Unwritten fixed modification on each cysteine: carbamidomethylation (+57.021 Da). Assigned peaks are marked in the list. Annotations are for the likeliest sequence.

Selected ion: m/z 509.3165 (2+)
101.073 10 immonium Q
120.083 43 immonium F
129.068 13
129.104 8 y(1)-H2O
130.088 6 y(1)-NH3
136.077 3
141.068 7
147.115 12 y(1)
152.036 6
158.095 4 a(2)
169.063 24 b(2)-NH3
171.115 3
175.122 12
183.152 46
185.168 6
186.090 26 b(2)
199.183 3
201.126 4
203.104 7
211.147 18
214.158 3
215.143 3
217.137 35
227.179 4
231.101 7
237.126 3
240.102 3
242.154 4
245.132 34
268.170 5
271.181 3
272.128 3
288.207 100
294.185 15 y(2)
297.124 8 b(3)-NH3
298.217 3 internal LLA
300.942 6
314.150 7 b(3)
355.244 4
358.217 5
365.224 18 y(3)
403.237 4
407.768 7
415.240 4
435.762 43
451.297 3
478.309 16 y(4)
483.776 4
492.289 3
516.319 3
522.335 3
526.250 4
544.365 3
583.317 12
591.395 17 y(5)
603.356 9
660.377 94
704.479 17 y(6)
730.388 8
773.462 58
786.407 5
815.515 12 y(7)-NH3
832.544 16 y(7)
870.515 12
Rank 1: GQQLLLAFK
Posterior probability: 99%
Next best: nothing close
Share of listed intensity explained: 30% | Cleavages seen: 7 of 8 | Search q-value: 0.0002 | Source protein: Fatty acid-binding protein DegV (BTBSAS_20165, A0A1D2LSL7) | Position in protein: 9-17 | Protein's organism: Brochothrix thermosphacta | Neutral mass: 1016.618 Da | Residues whose order the peaks leave open: G1-Q2
Likely also present: FPIGSIDIR [z=2] - 175.122 [y(1)], 245.132 [b(2)], 288.207 [y(2)], 358.217 [b(3)], 403.237 [y(3)], 415.240 [b(4)], 516.319 [y(4)], 603.356 [y(5)], 660.377 [y(6)], 730.388 [b(7)], 773.462 [y(7)], 870.515 [y(8)]

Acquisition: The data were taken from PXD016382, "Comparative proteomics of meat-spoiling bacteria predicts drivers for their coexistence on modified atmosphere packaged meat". Sample conditions: material: bacterial cells; medium: meat simulation medium; time: exponential growth phase. Digestion: trypsin. Tandem mass spectra were obtained on Q Exactive HF-X by means of HCD fragmentation.